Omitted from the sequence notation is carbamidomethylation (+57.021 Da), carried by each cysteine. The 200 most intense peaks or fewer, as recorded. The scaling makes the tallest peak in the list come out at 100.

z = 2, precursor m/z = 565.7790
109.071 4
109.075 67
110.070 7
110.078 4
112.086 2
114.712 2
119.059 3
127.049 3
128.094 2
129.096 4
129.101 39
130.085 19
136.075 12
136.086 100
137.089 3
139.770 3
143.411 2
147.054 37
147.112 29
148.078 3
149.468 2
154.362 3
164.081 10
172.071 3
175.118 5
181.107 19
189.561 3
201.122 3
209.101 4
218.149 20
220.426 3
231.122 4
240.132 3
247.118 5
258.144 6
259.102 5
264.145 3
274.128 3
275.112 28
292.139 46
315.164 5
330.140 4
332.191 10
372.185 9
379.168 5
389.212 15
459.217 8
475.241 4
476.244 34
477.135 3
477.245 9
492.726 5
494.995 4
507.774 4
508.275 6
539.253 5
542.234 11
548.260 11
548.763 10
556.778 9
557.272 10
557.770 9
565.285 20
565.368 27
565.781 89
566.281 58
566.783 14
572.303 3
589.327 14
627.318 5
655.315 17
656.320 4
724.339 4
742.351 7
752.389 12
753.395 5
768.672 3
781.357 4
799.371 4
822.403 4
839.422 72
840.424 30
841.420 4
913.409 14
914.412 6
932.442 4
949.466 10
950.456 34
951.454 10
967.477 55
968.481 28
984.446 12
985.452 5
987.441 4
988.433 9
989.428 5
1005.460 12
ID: (+26.02)-HQSYLSGNAK
Conf.: 60%
Measured neutral mass: 1129.543 Da
Peak annotations:
| m/z | ion |
|---|---|
| 147.112 | y1 |
| 218.149 | y2 |
| 332.191 | y3 |
| 389.212 | y4 |
| 476.244 | y5 |
| 589.327 | y6 |
| 752.389 | y7 |
| 839.422 | y8 |
| 967.477 | y9 |
| 164.081 | b1 |
| 292.139 | b2 |
| 379.168 | b3 |
| 542.234 | b4 |
| 655.315 | b5 |
| 742.351 | b6 |
| 799.371 | b7 |
| 913.409 | b8 |
| 984.446 | b9 |
| 492.726 | b9^2+ |
| 129.101 | y1-H2O |
| 130.085 | y1-NH3 |
| 201.122 | y2-NH3 |
| 315.164 | y3-NH3 |
| 372.185 | y4-NH3 |
| 459.217 | y5-NH3 |
| 572.303 | y6-NH3 |
| 949.466 | y9-H2O |
| 950.456 | y9-NH3 |
| 475.241 | y9-H2O^2+ |
| 274.128 | b2-H2O |
| 275.112 | b2-NH3 |
| 724.339 | b6-H2O |
| 781.357 | b7-H2O |
| 136.086 | a1 |
| 264.145 | a2 |
| 627.318 | a5 |
| 556.778 | precursor-H2O^2+ |
| 557.272 | precursor-NH3^2+ |
| 565.781 | precursor^2+ |
| 172.071 | int(GN) |
| 240.132 | int(LSG-H2O) |
| 258.144 | int(LSG) |
| 259.102 | int(SGN) |
| 330.140 | int(SGNA) |
| 110.070 | imm H |
| 136.075 | imm Y |
| 137.089 | a1 isotope |
| 477.245 | y5 isotope |
| 557.770 | precursor-NH3^2+ isotope |
| 566.281 | precursor^2+ isotope |
| 566.783 | precursor^2+ 2nd isotope |
| 656.320 | b5 isotope |
| 753.395 | y7 isotope |
| 840.424 | y8 isotope |
| 841.420 | y8 2nd isotope |
| 914.412 | b8 isotope |
| 951.454 | y9-NH3 isotope |
| 968.481 | y9 isotope |
| 985.452 | b9 isotope |

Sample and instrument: Sampled organism(s): Flavobacterium johnsoniae UW101. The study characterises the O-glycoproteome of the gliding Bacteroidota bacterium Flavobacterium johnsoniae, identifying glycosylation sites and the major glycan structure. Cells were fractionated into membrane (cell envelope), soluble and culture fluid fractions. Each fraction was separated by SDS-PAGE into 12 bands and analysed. Recorded for this sample: strain: UW101; material: soluble fraction; extract: SDS-PAGE gel bands, trypsin digest. Enzyme used for proteolysis: trypsin. Source instrument: Orbitrap Fusion Lumos.